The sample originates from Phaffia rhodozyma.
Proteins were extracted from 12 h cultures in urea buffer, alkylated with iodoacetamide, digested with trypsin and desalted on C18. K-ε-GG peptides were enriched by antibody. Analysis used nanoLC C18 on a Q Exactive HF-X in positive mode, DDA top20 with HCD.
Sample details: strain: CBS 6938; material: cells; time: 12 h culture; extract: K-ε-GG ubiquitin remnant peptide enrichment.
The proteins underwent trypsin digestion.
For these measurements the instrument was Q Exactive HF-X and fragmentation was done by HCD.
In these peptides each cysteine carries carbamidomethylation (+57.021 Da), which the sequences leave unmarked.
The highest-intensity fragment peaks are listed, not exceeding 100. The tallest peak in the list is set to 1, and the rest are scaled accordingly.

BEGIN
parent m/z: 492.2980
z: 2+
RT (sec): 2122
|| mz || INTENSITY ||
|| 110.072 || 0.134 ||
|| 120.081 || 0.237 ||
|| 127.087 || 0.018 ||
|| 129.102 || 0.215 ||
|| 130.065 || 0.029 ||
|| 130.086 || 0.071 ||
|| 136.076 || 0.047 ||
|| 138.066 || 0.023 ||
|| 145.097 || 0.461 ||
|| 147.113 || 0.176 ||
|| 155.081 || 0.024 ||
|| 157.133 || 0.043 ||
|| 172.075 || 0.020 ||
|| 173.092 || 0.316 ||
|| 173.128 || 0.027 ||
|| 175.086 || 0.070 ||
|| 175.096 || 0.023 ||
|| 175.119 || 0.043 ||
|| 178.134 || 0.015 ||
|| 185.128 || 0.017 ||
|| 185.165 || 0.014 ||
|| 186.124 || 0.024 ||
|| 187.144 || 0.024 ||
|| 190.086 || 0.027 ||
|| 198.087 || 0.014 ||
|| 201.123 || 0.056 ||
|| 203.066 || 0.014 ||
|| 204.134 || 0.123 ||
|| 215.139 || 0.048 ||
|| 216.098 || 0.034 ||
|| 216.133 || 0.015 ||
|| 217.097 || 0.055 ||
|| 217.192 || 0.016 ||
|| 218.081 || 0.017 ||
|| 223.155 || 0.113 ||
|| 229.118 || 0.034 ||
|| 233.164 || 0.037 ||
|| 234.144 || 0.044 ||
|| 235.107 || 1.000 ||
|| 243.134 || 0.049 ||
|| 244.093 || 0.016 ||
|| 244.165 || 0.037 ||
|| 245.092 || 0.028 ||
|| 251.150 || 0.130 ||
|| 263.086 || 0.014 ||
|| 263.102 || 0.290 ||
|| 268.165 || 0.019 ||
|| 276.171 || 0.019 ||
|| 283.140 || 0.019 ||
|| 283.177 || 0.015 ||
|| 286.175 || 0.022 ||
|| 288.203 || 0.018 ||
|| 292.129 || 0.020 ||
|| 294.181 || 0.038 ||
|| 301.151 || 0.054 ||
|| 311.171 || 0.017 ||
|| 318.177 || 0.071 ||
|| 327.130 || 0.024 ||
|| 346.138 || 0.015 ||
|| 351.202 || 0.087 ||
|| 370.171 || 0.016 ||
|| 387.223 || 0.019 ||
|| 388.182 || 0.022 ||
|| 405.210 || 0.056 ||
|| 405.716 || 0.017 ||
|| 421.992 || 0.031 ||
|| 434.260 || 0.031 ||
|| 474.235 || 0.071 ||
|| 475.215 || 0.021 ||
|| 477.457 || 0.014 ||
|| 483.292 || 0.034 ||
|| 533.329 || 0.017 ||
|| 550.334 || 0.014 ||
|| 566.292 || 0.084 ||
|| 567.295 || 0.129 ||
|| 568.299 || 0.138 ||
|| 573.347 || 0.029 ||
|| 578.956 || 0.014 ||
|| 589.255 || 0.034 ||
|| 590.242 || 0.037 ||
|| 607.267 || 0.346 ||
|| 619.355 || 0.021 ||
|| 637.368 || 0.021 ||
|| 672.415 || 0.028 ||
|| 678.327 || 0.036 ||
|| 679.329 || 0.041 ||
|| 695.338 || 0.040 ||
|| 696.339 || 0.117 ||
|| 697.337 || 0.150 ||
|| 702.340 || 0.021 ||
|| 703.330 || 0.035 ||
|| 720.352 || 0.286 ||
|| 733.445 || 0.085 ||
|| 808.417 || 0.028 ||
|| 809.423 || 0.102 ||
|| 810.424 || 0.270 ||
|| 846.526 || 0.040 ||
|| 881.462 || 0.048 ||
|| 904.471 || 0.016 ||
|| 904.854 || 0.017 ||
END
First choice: HLTVVSLSK, probability 90%
Mods: none
Monoisotopic mass: 982.5811 Da
Matched intensity: 16%
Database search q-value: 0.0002
Protein: COP9 signalosome, subunit CSN7 (A0A0F7SJ07)
Taxon: Phaffia rhodozyma
Precursor neutral mass: 982.581 Da
Order not shown by the fragments: T3-V4
Fragment ions:
110.072	imm H
129.102	y1-H2O
130.086	y1-NH3
147.113	y1
216.133	y2-H2O
223.155	a2
234.144	y2
251.150	b2
434.260	y4
483.292	parent-H2O(2+)
533.329	y5
550.334	b5
619.355	b6-H2O
637.368	b6
733.445	y7
846.526	y8
Further peaks fit a co-eluting peptide: TALESQFGK, charge 2, m/z 490.76; its peaks: b2 173.092, y2 204.134, b3 286.175, y3 351.202, y5 566.292, y6 695.338, y7 808.417